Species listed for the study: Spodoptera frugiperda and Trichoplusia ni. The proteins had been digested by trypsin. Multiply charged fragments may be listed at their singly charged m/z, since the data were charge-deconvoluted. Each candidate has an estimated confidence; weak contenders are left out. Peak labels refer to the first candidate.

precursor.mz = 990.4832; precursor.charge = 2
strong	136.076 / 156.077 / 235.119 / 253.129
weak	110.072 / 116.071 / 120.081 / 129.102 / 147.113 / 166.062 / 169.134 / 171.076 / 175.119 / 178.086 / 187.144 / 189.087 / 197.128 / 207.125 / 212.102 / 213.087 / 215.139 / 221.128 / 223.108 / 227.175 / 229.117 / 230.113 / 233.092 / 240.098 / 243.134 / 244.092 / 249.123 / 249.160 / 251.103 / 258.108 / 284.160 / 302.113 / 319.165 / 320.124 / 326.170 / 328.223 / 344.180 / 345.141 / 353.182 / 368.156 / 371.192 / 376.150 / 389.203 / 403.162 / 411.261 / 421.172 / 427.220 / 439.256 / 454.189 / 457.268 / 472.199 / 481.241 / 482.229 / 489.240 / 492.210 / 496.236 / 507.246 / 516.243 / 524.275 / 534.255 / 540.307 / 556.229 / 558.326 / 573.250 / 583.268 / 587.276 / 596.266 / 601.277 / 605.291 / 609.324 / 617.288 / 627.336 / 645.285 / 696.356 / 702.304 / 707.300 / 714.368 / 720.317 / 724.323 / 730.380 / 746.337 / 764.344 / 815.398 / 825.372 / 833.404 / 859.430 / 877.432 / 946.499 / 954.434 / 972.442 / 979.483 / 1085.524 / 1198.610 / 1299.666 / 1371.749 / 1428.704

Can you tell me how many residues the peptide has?
The peptide has 17 residues.

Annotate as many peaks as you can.
110.072 = immonium H, 120.081 = immonium F, 136.076 = immonium Y, 156.077 = y1, 171.076 = internal ST-H2O, 187.144 = internal TL-CO, 189.087 = internal ST, 197.128 = internal TL-H2O, 212.102 = internal TQ-H2O, 213.087 = internal DP, 215.139 = internal TL, 221.128 = internal FT-CO, 223.108 = a2, 227.175 = internal LL, 229.117 = internal DL, 230.113 = internal TQ, 233.092 = b2-H2O, 235.119 = y2-H2O, 243.134 = internal LE, 244.092 = internal QD, 249.123 = internal FT, 251.103 = b2, 253.129 = y2, 320.124 = b3-H2O, 326.170 = internal LDP, 328.223 = internal TLL, 344.180 = internal TLE, 345.141 = internal TQD, 368.156 = y3, 389.203 = internal SSTL, 421.172 = b4-H2O, 457.268 = internal LETL, 481.241 = y4, 492.210 = internal FTQD, 534.255 = b5-H2O, 596.266 = y5, 707.300 = y6-NH3, 724.323 = y6, 764.344 = b7-H2O, 825.372 = y7, 877.432 = b8-H2O, 954.434 = y8-H2O, 972.442 = y8, 1085.524 = y9, 1198.610 = y10, 1299.666 = y11, 1428.704 = y12

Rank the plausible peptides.
1. YSSTLETLLFTQDLDPH (prob. 0.99)

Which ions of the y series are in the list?
y1, y2, y3, y4, y5, y6, y7, y8, y9, y10, y11 and y12.

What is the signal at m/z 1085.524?
m/z 1085.524 = y9; the last 9 residues (LFTQDLDPH), charge 1+.

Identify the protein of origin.
Nuclear cap-binding protein subunit 1 (LOC118273997, A0A9R0ENQ1, Spodoptera frugiperda), residues 770 to 786; it is shared, with other genes numbering 1.

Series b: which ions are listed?
b2.